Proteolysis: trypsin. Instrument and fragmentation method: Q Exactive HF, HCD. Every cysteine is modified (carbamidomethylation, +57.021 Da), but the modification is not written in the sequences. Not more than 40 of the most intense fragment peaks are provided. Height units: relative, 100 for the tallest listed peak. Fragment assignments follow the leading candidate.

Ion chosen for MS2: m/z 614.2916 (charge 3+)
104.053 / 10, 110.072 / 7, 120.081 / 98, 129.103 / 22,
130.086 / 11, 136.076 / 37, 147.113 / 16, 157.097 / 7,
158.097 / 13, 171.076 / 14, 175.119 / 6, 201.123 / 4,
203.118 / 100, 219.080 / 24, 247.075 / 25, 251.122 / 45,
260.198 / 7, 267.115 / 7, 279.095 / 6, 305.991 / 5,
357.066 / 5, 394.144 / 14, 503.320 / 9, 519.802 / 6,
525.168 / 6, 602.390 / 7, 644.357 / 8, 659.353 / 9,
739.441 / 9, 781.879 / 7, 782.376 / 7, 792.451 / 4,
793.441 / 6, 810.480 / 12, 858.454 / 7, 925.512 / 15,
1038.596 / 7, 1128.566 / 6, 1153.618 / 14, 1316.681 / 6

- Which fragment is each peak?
  104.05 immonium M, 110.07 immonium H, 120.08 immonium F, 129.10 y1-H2O, 130.09 y1-NH3, 136.08 immonium Y, 147.11 y1, 219.08 MD-CO internal, 247.08 MD internal, 251.12 a2, 260.20 y2, 394.14 b3, 503.32 y4, 519.80 y9++, 525.17 DMYD internal, 602.39 y5, 739.44 y6, 781.88 y13++, 782.38 y13++ isotope, 810.48 y7, 925.51 y8, 1038.60 y9, 1153.62 y10, 1316.68 y11

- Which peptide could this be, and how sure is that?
  FMDMYDLDAHVDKIK
Assignment confidence: 0.99
Competing matches: none found